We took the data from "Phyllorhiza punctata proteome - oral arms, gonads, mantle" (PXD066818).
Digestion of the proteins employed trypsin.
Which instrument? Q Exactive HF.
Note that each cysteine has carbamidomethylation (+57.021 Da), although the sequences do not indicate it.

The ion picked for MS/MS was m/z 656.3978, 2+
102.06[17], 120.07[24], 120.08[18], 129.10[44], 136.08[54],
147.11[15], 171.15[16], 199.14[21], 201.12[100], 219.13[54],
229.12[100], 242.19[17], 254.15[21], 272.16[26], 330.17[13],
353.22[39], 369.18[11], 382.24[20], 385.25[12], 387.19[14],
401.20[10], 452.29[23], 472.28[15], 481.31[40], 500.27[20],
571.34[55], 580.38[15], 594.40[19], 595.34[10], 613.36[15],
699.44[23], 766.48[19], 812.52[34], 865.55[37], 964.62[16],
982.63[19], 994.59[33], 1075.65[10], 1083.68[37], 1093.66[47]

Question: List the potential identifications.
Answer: VETGILKPGVVVT 99%

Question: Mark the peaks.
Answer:
229.12 b2
201.12 a2
571.34 y6
219.13 y2
1093.66 b11
353.22 int. PGVV
1083.68 y11
812.52 y8
994.59 b10
272.16 int. TGI
120.07 y1
699.44 y7
452.29 int. PGVVV
254.15 int. PGV
199.14 int. VV
382.24 int. KPGV
500.27 b5
982.63 y10
242.19 int. LK
102.06 y1-H2O
171.15 int. VV-CO
964.62 y10-H2O
472.28 a5
613.36 b6
387.19 b4
330.17 b3
385.25 int. TGIL
369.18 b4-H2O
1075.65 b11-H2O
401.20 int. ETGI
595.34 b6-H2O